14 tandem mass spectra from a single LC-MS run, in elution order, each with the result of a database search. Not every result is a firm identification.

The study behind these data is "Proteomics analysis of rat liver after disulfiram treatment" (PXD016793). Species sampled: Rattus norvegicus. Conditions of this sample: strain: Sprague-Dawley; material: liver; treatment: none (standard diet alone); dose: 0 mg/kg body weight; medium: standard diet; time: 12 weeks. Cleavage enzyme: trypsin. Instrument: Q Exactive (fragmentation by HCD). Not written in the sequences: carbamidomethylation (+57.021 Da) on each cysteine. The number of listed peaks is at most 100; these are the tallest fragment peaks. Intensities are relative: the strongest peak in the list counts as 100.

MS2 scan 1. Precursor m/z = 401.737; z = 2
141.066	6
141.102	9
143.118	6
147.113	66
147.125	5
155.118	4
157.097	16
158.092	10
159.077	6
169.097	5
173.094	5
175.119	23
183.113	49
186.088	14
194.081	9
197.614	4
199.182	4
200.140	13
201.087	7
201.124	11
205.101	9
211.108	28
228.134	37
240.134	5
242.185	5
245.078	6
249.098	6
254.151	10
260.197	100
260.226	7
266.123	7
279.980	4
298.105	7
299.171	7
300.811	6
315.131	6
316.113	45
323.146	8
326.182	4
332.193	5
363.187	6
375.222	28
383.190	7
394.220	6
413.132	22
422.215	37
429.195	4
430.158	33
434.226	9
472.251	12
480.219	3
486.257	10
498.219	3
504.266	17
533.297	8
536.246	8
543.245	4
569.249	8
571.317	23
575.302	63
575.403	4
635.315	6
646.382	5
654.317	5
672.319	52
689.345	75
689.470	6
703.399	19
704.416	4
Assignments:
147.113 y1
157.097 b2
242.185 a3
363.187 y3
434.226 y4
533.297 y5
646.382 y6
703.399 y7
Candidate: VGLVASEK
Match probability: 0.90
Alternatives: none found
Molecular formula: C35H63N9O12
Share of listed intensity explained: 13%
Bonds covered: 6 of 7
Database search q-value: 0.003
Likely interfering peptide: LNAEDIK (2+), giving b2 228.134, y2 260.197, b3 299.171, y3 375.222, y4 504.266, b5 543.245, y5 575.302, y6 689.345

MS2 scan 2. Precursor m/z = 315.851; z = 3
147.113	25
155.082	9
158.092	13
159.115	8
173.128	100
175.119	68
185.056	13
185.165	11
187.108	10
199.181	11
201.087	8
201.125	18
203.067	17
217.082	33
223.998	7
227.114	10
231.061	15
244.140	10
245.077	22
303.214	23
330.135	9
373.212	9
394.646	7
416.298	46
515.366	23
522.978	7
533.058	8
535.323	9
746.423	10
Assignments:
158.092 y1-NH3
173.128 a2
175.119 y1
201.125 b2
203.067 internal-DD-CO
231.061 internal-DD
303.214 y2
373.212 y6²⁺
416.298 y3
515.366 y4
Candidate: SIDDVIKR
Match probability: 0.99
Alternatives: none found
Molecular formula: C40H72N12O14
Share of listed intensity explained: 59%
Bonds covered: 5 of 7
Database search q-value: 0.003

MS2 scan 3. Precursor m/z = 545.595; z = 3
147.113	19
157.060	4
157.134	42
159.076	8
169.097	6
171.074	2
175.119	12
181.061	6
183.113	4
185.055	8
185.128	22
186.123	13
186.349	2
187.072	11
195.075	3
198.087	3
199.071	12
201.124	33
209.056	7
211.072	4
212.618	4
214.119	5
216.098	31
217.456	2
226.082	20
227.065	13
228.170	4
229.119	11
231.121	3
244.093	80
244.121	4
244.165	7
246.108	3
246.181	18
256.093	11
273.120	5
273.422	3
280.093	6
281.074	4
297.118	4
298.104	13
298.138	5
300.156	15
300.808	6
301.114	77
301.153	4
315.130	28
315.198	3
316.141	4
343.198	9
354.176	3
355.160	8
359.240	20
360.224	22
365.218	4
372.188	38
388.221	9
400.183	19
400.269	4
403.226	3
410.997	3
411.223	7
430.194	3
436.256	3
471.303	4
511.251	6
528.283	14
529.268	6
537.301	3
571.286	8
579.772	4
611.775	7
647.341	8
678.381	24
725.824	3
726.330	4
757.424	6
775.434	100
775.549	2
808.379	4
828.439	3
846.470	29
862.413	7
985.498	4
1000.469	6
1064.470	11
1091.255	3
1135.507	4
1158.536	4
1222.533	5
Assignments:
147.113 y1
157.134 a2
185.128 b2
244.165 y2
300.156 b3
400.269 y3
471.303 y4
579.772 y11-CH4SO²⁺
611.775 y11²⁺
725.824 y13²⁺
726.330 y13²⁺+i
862.413 y7
1000.469 y9-CH4SO
1064.470 y9
1135.507 y10
1158.536 y11-CH4SO
1222.533 y11
Candidate: ALDISASDDEM(ox)ARPK
Match probability: 0.90
Alternatives: none found
Molecular formula: C66H111N19O27S
Share of listed intensity explained: 16%
Bonds covered: 10 of 14
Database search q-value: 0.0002

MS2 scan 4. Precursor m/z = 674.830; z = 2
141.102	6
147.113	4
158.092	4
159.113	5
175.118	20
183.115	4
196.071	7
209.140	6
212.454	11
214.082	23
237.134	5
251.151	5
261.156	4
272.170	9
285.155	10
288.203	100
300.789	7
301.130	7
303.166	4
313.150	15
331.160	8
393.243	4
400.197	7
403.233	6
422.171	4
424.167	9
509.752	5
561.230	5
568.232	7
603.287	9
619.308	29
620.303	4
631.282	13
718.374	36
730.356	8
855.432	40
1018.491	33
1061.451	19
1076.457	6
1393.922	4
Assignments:
158.092 y1-NH3
175.118 y1
209.140 internal-HV-CO
214.082 b3-H2O
237.134 internal-HV
288.203 y2
301.130 internal-YH
303.166 a4
313.150 b4-H2O
331.160 b4
400.197 b8-H2O²⁺
403.233 y3
509.752 y8²⁺
603.287 a6
619.308 y5
631.282 b6
718.374 y6
730.356 b7
855.432 y7
1018.491 y8
1061.451 b10
Candidate: GSSVYHVSEDLR
Match probability: 0.99
Alternatives: none found
Molecular formula: C57H89N17O21
Share of listed intensity explained: 78%
Bonds covered: 7 of 11
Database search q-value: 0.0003

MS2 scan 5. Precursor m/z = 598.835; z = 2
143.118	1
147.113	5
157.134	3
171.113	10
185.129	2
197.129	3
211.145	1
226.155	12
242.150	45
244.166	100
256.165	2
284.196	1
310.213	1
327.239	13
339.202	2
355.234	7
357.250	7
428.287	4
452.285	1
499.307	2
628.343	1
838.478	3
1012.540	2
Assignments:
157.134 a2
185.129 b2
197.129 internal-PV
211.145 internal-PI
244.166 a3
499.307 y4
628.343 y5
838.478 y7
1012.540 y9
Candidate: ALSSPIEPVQR
Match probability: 0.75
Alternatives: EGERALPSIPK 0.05

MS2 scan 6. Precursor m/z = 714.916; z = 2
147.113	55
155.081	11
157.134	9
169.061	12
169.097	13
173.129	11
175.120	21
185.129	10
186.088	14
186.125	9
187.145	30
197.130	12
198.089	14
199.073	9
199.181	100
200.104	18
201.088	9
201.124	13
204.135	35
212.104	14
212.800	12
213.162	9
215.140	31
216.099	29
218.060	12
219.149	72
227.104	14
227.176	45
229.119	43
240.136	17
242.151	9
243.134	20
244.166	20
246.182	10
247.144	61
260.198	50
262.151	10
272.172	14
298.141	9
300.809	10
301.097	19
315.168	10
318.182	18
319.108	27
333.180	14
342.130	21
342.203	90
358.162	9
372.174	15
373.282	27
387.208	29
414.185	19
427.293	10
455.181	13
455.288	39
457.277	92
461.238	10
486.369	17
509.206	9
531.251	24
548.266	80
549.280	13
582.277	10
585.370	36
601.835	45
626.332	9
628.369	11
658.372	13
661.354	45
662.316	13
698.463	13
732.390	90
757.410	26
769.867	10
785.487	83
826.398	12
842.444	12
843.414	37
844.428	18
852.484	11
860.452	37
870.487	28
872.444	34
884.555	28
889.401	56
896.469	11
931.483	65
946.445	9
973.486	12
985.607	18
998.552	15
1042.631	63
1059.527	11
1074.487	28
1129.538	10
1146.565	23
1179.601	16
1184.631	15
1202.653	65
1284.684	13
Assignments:
147.113 y1
199.181 a2
227.176 b2
246.182 y2
301.097 internal-CGT-H2O
319.108 internal-CGT
387.208 b3
457.277 y4
585.370 y5
601.835 y11²⁺
626.332 b6-H2O
658.372 y12²⁺
698.463 y6
785.487 y7
884.555 y8
985.607 y9
1042.631 y10
1184.631 y11-H2O
1202.653 y11
Candidate: ILCGTVSIKPNVK
Match probability: 0.99
Alternatives: none found
Molecular formula: C63H113N17O18S
Share of listed intensity explained: 30%
Bonds covered: 11 of 12
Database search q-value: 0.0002

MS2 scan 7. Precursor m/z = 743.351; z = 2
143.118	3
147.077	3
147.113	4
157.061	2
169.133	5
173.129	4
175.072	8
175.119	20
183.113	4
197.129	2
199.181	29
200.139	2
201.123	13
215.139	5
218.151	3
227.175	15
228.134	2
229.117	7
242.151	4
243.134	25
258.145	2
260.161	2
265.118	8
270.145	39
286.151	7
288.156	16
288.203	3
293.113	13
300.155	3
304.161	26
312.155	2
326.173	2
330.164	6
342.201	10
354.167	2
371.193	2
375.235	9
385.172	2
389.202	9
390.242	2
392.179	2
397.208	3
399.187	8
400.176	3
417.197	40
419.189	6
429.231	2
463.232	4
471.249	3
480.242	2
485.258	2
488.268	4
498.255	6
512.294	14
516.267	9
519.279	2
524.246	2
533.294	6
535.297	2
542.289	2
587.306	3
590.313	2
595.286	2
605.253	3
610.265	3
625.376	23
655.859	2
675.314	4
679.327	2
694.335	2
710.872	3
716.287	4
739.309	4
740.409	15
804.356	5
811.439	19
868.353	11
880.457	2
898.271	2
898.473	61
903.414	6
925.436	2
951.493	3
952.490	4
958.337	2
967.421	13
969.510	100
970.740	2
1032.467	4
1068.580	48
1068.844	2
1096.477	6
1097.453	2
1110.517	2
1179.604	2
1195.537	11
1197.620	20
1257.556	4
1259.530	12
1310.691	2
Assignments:
147.113 y1
199.181 a2
200.139 y2-H2O
201.123 y2-NH3
218.151 y2
227.175 b2
390.242 b3
463.232 y5
519.279 b4
610.265 y6
675.314 y7-CH4SO
739.309 y7
804.356 y8-CH4SO
868.353 y8
967.421 y9
1032.467 y10-CH4SO
1096.477 y10
1195.537 y11-CH4SO
1259.530 y11
Candidate: LIYEVEEM(ox)GGMAK
Match probability: 0.90
Alternatives: none found
Molecular formula: C64H104N14O22S2
Share of listed intensity explained: 17%
Bonds covered: 9 of 12
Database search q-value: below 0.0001
Likely interfering peptide: SSLEVASADIHSLR (2+), giving b2 175.072, y1 175.119, b3 288.156, y2 288.203, y3 375.235, b4 417.197, y4 512.294, b5 516.267, b6 587.306, y5 625.376, y6 740.409, y7 811.439, y8 898.473, y9 969.510, y10 1068.580, y11 1197.620

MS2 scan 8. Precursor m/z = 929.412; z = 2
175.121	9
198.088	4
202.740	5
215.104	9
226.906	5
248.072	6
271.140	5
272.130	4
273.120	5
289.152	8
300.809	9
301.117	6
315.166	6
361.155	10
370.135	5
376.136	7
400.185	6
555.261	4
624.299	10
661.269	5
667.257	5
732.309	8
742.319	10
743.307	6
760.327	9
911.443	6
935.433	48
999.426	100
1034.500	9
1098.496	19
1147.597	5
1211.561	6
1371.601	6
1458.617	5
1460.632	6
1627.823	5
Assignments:
215.104 b2
248.072 internal-SC
273.120 internal-GQS
315.166 y3-H2O
361.155 internal-SCL
376.136 internal-PMM(ox)
400.185 b4
624.299 y5
667.257 internal-PMM(ox)YQ
742.319 b7-H2O
743.307 b7-NH3
760.327 b7
935.433 y8-CH4SO
999.426 y8
1034.500 y9-CH4SO
1098.496 y9
1211.561 y10
1371.601 y11
1458.617 y12
Candidate: VDGQSCLVPMM(ox)YQEGK
Match probability: 0.55
Alternatives: VDGQSCLVPM(ox)MYQEGK 0.35

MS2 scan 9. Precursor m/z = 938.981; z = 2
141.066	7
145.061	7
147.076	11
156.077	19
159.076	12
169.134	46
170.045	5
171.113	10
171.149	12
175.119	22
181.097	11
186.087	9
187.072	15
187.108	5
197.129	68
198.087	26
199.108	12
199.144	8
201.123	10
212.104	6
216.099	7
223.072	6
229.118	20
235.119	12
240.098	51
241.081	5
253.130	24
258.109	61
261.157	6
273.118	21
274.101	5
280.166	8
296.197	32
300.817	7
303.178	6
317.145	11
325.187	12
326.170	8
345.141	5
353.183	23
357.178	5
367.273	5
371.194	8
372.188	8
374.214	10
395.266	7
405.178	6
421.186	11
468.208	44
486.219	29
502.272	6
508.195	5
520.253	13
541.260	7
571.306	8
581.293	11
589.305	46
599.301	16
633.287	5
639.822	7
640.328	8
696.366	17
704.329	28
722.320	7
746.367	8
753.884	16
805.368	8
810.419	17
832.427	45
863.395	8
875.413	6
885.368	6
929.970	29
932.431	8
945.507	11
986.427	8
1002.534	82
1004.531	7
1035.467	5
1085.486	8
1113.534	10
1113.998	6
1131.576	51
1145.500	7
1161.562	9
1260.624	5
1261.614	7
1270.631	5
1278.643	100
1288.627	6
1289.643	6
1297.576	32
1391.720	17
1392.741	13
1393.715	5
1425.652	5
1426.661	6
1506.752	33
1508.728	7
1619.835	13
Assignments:
159.076 internal-EG-CO
171.113 internal-GI
175.119 y1
187.072 internal-EG
198.087 internal-SQ-H2O
201.123 internal-ID-CO
216.099 internal-SQ
229.118 internal-ID
240.098 b2-H2O
241.081 b2-NH3
258.109 b2
261.157 internal-IF
303.178 y2
353.183 b3-H2O
357.178 internal-QID
371.194 b3
374.214 y3
468.208 b4-H2O
486.219 b4
502.272 y4
571.306 a5
581.293 b5-H2O
589.305 y5
599.301 b5
639.822 y11²⁺
640.328 y11²⁺+i
696.366 y12²⁺
704.329 y6
746.367 b6
753.884 y13²⁺
810.419 y14²⁺
832.427 y7
875.413 b7
929.970 p-H2O²⁺
932.431 b8
945.507 y8
1002.534 y9
1131.576 y10
1260.624 y11-H2O
1261.614 y11-NH3
1270.631 b11-H2O
1278.643 y11
1288.627 b11
1391.720 y12
1506.752 y13
1619.835 y14
Candidate: EQIDIFEGIKDSQAQR
Match probability: 0.90
Alternatives: none found
Molecular formula: C80H129N23O29
Share of listed intensity explained: 62%
Bonds covered: 14 of 15
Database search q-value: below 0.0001

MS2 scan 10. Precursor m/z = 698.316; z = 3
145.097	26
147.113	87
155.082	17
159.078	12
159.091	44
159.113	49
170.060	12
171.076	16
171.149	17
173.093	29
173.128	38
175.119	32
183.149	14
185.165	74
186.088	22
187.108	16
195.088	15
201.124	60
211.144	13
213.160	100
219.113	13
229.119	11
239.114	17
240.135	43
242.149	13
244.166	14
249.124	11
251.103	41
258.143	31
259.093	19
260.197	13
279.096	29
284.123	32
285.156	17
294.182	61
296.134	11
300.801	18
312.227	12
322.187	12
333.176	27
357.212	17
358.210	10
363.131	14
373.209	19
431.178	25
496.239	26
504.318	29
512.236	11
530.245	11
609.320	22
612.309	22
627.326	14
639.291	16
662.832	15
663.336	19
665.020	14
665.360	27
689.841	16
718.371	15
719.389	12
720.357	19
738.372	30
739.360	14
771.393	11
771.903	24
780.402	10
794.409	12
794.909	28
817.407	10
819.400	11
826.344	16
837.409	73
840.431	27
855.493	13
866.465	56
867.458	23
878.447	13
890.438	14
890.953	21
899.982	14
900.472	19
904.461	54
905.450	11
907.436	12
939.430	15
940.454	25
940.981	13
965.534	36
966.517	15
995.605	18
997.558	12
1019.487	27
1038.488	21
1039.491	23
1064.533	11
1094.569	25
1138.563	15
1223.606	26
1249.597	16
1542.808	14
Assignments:
171.076 b2-CH4SO
175.119 y1
322.187 y2
363.131 b3
665.360 y5
819.400 y7-H2O
837.409 y7
1064.533 y9
Candidate: M(ox)SQYLENM(ox)NIGDTIEFR
Match probability: 0.90
Alternatives: none found
Molecular formula: C88H137N23O32S2
Share of listed intensity explained: 8%
Bonds covered: 6 of 16
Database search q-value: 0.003

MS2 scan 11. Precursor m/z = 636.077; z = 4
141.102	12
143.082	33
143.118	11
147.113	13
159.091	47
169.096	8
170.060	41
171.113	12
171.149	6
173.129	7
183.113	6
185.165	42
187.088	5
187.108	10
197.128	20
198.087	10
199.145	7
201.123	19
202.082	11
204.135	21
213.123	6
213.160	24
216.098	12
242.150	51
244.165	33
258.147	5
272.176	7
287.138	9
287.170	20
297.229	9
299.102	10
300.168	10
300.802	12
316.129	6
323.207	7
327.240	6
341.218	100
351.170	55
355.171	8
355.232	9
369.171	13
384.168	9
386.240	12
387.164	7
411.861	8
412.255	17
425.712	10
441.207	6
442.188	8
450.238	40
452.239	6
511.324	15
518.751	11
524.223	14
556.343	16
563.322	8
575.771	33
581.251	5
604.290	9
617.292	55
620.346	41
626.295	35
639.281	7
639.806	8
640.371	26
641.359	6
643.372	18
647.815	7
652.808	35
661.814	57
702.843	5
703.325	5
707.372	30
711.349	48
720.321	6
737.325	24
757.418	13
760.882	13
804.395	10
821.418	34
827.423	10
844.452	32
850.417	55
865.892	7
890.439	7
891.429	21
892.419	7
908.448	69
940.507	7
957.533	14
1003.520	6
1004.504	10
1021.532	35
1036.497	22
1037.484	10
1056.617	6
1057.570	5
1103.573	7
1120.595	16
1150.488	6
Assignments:
143.118 internal-AV-CO
147.113 y1
159.091 Imm-W
171.113 internal-AV
171.149 internal-VV-CO
173.129 internal-IS-CO
183.113 internal-IS-H2O
185.165 internal-VL-CO
187.108 y2-NH3
198.087 internal-NT-H2O
199.145 internal-VV
201.123 internal-IS
202.082 internal-SN
204.135 y2
213.160 internal-VL
216.098 internal-NT
258.147 internal-SGL
272.176 internal-LW-CO
287.170 y3-CH4SO
300.168 internal-LW
351.170 y3
369.171 b7²⁺
386.240 y4-CH4SO
387.164 b3
425.712 b8²⁺
450.238 y4
518.751 b9²⁺
524.223 b4
556.343 y6-CH4SO
563.322 y5
575.771 b10²⁺
617.292 b11-H2O²⁺
620.346 y6
626.295 b11²⁺
643.372 y7-CH4SO
652.808 b12-H2O²⁺
661.814 b12²⁺
702.843 b13-NH3²⁺
707.372 y7
711.349 b13²⁺
737.325 b7
757.418 y8-CH4SO
760.882 b14²⁺
804.395 y8-NH3
821.418 y8
844.452 y9-CH4SO
850.417 b8
890.439 y9-H2O
891.429 y9-NH3
908.448 y9
957.533 y10-CH4SO
1003.520 y10-H2O
1004.504 y10-NH3
1021.532 y10
1036.497 b9
1103.573 y11-NH3
1120.595 y11
Candidate: DRDHGGVLWNTAVVISNSGLVM(ox)GK
Match probability: 0.99
Alternatives: none found
Molecular formula: C109H177N33O35S
Share of listed intensity explained: 68%
Bonds covered: 19 of 23
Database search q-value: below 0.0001

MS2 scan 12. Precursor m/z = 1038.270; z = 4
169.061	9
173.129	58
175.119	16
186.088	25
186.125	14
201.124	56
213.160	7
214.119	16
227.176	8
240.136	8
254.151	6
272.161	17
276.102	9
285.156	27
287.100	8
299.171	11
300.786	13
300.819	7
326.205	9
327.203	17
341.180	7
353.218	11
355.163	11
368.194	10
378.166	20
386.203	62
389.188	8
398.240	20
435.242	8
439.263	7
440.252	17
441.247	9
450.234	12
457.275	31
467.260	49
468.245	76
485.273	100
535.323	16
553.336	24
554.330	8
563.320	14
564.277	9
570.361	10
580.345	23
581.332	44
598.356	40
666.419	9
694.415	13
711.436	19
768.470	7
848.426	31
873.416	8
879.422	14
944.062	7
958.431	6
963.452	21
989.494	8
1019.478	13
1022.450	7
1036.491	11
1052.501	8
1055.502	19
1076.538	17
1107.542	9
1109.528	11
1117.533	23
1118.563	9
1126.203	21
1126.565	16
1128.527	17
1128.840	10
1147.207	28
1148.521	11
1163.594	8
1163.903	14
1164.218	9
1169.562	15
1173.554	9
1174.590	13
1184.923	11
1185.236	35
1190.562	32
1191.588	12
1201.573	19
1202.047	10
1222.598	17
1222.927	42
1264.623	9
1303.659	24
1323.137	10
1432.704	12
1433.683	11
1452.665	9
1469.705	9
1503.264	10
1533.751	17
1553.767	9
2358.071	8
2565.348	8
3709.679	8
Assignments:
173.129 a2
175.119 y1
186.088 internal-AN
186.125 internal-GK
201.124 b2
213.160 internal-VI
214.119 internal-NV
227.176 internal-IL
254.151 b3-H2O
272.161 b3
285.156 internal-ANV
299.171 internal-LAN
327.203 internal-NVI
368.194 b4-H2O
386.203 b4
398.240 internal-LANV
435.242 y3
457.275 a5
467.260 b5-H2O
468.245 b5-NH3
485.273 b5
564.277 y4
570.361 a6
580.345 b6-H2O
581.332 b6-NH3
598.356 b6
694.415 b7-NH3
711.436 b7
768.470 b8
848.426 y7
963.452 y8
1076.538 y9
1147.207 y33³⁺
1169.562 y21-CH4SO²⁺
1173.554 y10-NH3
1184.923 y34³⁺
1190.562 y10
1201.573 y21²⁺
1222.598 y35³⁺
1222.927 y35³⁺+i
1303.659 y11
1432.704 y12
1533.751 y13
Candidate: SLANVILGGYGTTSTAGGKPM(ox)EISGTHTEINLDNAVEM(ox)IR
Match probability: 0.90
Alternatives: none found
Molecular formula: C175H289N49O63S2
Share of listed intensity explained: 63%
Bonds covered: 18 of 39
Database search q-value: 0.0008

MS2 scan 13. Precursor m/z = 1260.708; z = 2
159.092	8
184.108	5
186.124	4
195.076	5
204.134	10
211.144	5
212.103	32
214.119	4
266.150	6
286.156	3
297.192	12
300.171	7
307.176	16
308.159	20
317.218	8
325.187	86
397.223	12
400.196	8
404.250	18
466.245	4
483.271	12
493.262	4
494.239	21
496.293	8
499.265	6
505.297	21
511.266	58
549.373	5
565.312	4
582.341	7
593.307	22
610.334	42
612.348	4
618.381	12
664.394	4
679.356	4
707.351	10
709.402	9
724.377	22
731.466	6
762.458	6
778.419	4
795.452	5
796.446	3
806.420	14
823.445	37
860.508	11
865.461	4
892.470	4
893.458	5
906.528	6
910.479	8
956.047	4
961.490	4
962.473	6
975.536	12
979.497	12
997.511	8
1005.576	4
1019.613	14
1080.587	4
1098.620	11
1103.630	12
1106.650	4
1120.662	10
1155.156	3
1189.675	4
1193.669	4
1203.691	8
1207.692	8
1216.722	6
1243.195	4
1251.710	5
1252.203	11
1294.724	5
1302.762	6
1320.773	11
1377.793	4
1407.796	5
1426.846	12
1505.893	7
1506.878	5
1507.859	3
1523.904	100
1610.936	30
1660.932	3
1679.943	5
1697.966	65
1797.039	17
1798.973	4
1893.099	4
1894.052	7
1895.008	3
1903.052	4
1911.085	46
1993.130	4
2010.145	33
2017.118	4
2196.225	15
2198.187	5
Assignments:
159.092 Imm-W
184.108 a2
186.124 y2-H2O
195.076 b2-NH3
204.134 y2
211.144 internal-PL
212.103 b2
214.119 internal-VN
286.156 internal-WV
297.192 a3
300.171 internal-LW
307.176 b3-H2O
308.159 b3-NH3
317.218 y3
325.187 b3
397.223 internal-PLW
400.196 internal-WVN
404.250 y4
483.271 a4
494.239 b4-NH3
496.293 internal-PLWV
499.265 internal-WVNV
505.297 y5
511.266 b4
549.373 internal-PPLLK
582.341 a5
593.307 b5-NH3
610.334 b5
618.381 y6
707.351 b6-NH3
709.402 internal-PLWVNV
724.377 b6
731.466 y7
762.458 y14²⁺
795.452 a7
806.420 b7-NH3
823.445 b7
860.508 y8
892.470 b8-H2O
893.458 b8-NH3
910.479 b8
956.047 y18²⁺
975.536 y9
979.497 b9-H2O
997.511 b9
1005.576 y19²⁺
1098.620 y20²⁺
1103.630 y10
1155.156 y21²⁺
1203.691 y22²⁺
1216.722 y11
1251.710 p-H2O²⁺
1252.203 p-NH3²⁺
1426.846 y13
1505.893 y14-H2O
1506.878 y14-NH3
1523.904 y14
1610.936 y15
1679.943 y16-H2O
1697.966 y16
1797.039 y17
1894.052 y18-NH3
1911.085 y18
1993.130 y19-NH3
2010.145 y19
2196.225 y20
Candidate: NPLWVNVSSPPLLKDELLTSLGK
Match probability: 0.99
Alternatives: none found
Molecular formula: C116H190N28O34
Share of listed intensity explained: 86%
Bonds covered: 20 of 22
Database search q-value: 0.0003

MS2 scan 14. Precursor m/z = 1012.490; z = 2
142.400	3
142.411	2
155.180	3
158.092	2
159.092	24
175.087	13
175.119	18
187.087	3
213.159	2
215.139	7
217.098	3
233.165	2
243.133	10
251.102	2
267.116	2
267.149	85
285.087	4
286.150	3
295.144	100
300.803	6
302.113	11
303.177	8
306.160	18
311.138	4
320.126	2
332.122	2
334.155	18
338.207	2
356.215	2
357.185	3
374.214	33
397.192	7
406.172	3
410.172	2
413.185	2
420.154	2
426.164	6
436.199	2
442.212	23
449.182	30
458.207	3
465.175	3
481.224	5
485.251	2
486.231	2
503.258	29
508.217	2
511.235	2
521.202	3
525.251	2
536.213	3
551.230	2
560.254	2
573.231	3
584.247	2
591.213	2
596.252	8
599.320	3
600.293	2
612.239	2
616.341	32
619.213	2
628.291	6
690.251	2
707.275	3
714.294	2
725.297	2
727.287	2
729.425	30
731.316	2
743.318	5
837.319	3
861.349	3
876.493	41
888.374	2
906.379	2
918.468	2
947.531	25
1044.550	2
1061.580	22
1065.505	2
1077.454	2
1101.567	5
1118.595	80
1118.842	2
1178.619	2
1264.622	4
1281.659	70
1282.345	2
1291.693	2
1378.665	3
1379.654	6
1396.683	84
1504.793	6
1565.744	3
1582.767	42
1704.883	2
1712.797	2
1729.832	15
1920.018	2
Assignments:
158.092 y1-NH3
159.092 Imm-W
175.119 y1
215.139 internal-LE-CO
243.133 internal-LE
267.149 a2
286.150 y2-NH3
295.144 b2
302.113 internal-WD
303.177 y2
306.160 internal-FW-CO
334.155 internal-FW
357.185 y3-NH3
374.214 y3
406.172 internal-YGNA
442.212 b3
449.182 internal-FWD
465.175 internal-WDY
481.224 internal-FFW
485.251 y4-H2O
486.231 y4-NH3
503.258 y4
596.252 internal-FFWD
599.320 y5-NH3
600.293 a4
616.341 y5
628.291 b4
729.425 y6
743.318 b5
876.493 y7
888.374 b6-H2O
906.379 b6
947.531 y8
1044.550 y9-NH3
1061.580 y9
1077.454 b8
1101.567 y10-NH3
1118.595 y10
1264.622 y11-NH3
1281.659 y11
1378.665 y12-H2O
1379.654 y12-NH3
1396.683 y12
1565.744 y13-NH3
1582.767 y13
1712.797 y14-NH3
1729.832 y14
Candidate: FFFWDYGNAFLLEAQR
Match probability: 0.99
Alternatives: none found
Molecular formula: C100H130N22O24
Share of listed intensity explained: 86%
Bonds covered: 14 of 15
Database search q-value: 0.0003